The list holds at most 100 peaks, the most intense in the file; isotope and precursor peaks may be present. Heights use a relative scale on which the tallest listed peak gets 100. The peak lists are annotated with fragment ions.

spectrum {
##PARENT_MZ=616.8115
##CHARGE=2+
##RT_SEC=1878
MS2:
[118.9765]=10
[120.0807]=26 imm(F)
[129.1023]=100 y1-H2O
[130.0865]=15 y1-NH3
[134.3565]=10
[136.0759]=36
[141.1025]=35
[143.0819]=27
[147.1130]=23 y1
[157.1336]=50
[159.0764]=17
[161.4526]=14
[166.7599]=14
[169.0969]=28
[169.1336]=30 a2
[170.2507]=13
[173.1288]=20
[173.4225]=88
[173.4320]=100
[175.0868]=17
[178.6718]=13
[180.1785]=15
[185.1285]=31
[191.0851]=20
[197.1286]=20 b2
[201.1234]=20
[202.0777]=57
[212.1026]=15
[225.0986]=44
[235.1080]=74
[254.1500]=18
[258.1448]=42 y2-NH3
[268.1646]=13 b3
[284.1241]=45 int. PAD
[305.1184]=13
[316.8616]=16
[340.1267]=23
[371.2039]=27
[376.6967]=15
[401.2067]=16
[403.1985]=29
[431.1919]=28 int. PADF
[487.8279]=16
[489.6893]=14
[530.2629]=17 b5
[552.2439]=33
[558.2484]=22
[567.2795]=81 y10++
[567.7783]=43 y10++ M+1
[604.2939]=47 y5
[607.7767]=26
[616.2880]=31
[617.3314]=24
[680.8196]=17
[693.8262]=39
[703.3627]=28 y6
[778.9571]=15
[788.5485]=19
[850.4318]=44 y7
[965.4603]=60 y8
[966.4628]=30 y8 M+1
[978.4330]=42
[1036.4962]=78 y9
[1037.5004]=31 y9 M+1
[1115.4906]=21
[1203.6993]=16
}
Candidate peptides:
#1 VPADFVEAEQK	0.99
Modified residues: none
Molecular formula: C55H85N13O19
Calculated monoisotopic mass: 1231.6085 Da
Matched intensity: 39%
Bond coverage: 7 of 10
Source protein: Phosphorylase b kinase regulatory subunit (phkb, A0A1S3KUI6)
Order not fixed by the main ion series: E7-Q10

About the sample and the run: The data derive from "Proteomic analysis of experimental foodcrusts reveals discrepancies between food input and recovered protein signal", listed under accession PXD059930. The proteins were cleaved with trypsin. Acquired on Orbitrap Fusion with HCD.